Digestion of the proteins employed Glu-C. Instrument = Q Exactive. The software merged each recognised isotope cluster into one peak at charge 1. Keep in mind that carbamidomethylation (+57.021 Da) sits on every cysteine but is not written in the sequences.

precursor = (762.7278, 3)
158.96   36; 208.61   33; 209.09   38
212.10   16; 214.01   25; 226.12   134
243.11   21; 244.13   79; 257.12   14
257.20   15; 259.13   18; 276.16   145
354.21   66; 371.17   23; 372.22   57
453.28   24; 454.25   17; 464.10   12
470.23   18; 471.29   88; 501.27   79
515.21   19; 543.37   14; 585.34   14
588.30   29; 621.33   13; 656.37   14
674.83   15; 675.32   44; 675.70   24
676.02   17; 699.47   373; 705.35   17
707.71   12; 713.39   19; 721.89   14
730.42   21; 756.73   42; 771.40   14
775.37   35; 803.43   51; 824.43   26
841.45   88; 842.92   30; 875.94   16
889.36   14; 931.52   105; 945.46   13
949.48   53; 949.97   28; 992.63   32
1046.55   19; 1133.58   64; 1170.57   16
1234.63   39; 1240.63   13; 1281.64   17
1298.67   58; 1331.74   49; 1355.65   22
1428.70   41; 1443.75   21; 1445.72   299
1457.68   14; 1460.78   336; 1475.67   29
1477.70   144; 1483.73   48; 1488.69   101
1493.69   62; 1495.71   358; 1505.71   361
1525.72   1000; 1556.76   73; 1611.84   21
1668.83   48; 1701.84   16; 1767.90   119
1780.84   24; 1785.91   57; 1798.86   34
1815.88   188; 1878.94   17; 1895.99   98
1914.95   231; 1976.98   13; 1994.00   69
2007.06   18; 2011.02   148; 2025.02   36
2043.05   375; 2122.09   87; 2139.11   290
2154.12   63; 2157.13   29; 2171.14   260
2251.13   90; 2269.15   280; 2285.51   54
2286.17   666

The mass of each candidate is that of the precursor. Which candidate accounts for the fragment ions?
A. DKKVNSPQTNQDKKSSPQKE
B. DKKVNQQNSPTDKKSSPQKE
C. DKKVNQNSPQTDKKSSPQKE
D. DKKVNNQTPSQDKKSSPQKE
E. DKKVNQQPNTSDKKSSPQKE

The answer is E.

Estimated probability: 99%
Peak identities:
y2	276.16
y4	501.27
y5	588.30
y6	675.32
y7	803.43
y8	931.52
y9	1046.55
y10	1133.58
y11	1234.63
y12++	674.83
y13	1445.72
y15	1701.84
y16	1815.88
y17	1914.95
y18	2043.05
y19	2171.14
b2	244.13
b3	372.22
b4	471.29
b5	585.34
b6	713.39
b7	841.45
b11	1240.63
b12	1355.65
b14	1611.84
b16	1785.91
b18	2011.02
b19	2139.11
y2-NH3	259.13
y13-NH3	1428.70
y14-NH3	1556.76
y15-NH3++	842.92
y16-NH3	1798.86
y18-H2O	2025.02
y19-NH3	2154.12
b2-H2O	226.12
b3-H2O	354.21
b4-H2O	453.28
b7-NH3	824.43
b16-H2O	1767.90
b18-NH3	1994.00
b19-NH3	2122.09
parent-H2O+++	756.73
parent	2286.17
int(PN)	212.10
int(NQ)	243.11
int(QQ)	257.12
int(KK)	257.20
int(NQQ)	371.17
int(VNQQ)	470.23
int(PNTSD)	515.21